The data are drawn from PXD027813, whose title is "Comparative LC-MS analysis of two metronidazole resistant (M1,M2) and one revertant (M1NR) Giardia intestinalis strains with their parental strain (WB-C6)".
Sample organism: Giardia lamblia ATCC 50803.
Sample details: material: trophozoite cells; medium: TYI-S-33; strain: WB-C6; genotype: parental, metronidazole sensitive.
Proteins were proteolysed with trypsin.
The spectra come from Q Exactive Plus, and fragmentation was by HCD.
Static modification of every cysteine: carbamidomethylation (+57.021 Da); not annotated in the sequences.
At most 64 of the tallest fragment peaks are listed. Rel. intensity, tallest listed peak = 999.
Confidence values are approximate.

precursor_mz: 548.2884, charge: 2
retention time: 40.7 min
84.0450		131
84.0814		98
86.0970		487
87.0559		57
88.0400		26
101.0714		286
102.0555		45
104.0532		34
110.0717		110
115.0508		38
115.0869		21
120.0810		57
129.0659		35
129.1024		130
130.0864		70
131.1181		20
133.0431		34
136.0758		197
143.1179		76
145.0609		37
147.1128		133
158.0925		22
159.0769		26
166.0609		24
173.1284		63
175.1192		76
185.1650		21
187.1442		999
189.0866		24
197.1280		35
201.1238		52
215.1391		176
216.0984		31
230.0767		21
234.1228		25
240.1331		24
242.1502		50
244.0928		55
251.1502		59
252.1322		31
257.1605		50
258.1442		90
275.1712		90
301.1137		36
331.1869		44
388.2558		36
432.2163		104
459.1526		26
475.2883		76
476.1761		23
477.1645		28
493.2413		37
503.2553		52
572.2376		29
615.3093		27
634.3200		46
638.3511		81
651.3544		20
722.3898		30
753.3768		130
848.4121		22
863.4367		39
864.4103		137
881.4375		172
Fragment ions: 187.14 = a(2) | 86.10 = imm L/I | 101.07 = imm Q | 136.08 = imm Y | 215.14 = b(2) | 881.44 = y(7) | 864.41 = y(7)-NH3 | 147.11 = y(1) | 84.05 = imm Q-NH3 | 129.10 = y(1)-H2O | 753.38 = y(6) | 432.22 = y(7)-H2O^2 | 84.08 = imm K-NH3 | 258.14 = y(2)-NH3 | 275.17 = y(2) | 638.35 = y(5) | 475.29 = y(4) | 130.09 = y(1)-NH3 | 173.13 = SI-CO internal | 244.09 = QD internal | 201.12 = SI internal | 242.15 = LQ internal | 257.16 = y(2)-H2O | 388.26 = y(3) | 197.13 = b(2)-H2O | 216.10 = QD-CO internal | 88.04 = imm D
Assignment: TLQDYSIQK
Match confidence: high, 99%
Not ruled out: none in contention
Mods: none | Theoretical neutral mass: 1094.5608 Da | Mass error: +1.3 ppm | Explained intensity: 74% | Bonds covered: 7 of 8 | Source protein: Ubiquitin (GL50803_007110, A8BJ08) | Location: 60-68 | Taxon: Giardia intestinalis | Observed mass: 1094.562 Da | Residues whose order the peaks leave open: T1-L2